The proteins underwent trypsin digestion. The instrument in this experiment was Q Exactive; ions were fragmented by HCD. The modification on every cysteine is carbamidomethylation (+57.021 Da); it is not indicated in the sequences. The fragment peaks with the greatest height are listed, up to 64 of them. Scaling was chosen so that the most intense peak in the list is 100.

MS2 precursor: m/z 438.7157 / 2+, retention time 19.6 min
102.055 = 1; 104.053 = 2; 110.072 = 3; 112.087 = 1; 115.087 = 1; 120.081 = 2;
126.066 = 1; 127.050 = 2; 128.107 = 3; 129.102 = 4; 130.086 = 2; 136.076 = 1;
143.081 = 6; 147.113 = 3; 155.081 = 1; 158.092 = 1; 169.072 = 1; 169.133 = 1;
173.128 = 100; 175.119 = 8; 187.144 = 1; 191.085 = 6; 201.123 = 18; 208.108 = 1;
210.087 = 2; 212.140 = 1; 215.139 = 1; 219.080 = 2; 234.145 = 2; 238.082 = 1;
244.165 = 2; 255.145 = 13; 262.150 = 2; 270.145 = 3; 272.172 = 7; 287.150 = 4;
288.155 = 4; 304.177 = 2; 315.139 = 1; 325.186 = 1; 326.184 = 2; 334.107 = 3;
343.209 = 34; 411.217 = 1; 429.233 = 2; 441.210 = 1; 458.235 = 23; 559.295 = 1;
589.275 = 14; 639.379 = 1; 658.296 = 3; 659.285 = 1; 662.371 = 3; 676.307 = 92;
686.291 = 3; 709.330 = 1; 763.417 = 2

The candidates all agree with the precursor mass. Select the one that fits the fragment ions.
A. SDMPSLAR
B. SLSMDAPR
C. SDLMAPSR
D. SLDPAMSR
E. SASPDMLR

Best fit: B
Tally of matched b and y ions: 2 for A, 8 for B, 2 for C, 4 for D and 1 for E.

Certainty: 99%
Peak identities: 104.053 imm(M) | 112.087 imm(R-NH3) | 158.092 y1-NH3 | 173.128 a2 | 175.119 y1 | 191.085 SM-CO internal | 201.123 b2 | 219.080 SM internal | 255.145 y2-NH3 | 270.145 b3-H2O | 272.172 y2 | 288.155 b3 | 326.184 y3-NH3 | 334.107 SMD internal | 343.209 y3 | 441.210 y4-NH3 | 458.235 y4 | 589.275 y5 | 658.296 y6-H2O | 659.285 y6-NH3 | 676.307 y6